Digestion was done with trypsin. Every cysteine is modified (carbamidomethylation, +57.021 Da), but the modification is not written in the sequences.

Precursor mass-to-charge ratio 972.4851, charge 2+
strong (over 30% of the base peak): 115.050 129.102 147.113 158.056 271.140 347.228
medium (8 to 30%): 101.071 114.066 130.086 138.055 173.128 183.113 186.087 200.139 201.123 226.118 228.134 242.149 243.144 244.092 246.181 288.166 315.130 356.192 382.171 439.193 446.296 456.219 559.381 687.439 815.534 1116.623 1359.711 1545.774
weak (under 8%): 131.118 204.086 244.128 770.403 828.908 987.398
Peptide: [Carbamyl]-NLQGENEGEDKGAIVTVK, highly likely
Modifications: carbamylation on the N-terminus | Calculated monoisotopic mass: 1942.9596 Da | Error: -2.0 ppm | Share of listed intensity explained: 79% | Backbone bonds with an ion: 13 of 17 | Residues the ladder does not order: N6-E7, G8-D10, G12-A13
Ion assignments: y1+ at 147.11; y2+ at 246.18; y3+ at 347.23; y4+ at 446.30; y5+ at 559.38; y7+ at 687.44; y8+ at 815.53; y11+ at 1116.62; y13+ at 1359.71; y15+ at 1545.77; b1+ at 158.06; b2+ at 271.14; b4+ at 456.22; y1-H2O+ at 129.10; y1-NH3+ at 130.09; y16-NH3++ at 828.91; b3-NH3+ at 382.17; b4-NH3+ at 439.19; a2+ at 243.14; internal VT-CO at 173.13; internal VT-H2O at 183.11; internal QG at 186.09; internal VT at 201.12; internal LQ at 242.15; internal EN at 244.09; internal DK at 244.13; internal QGE at 315.13; imm Q at 101.07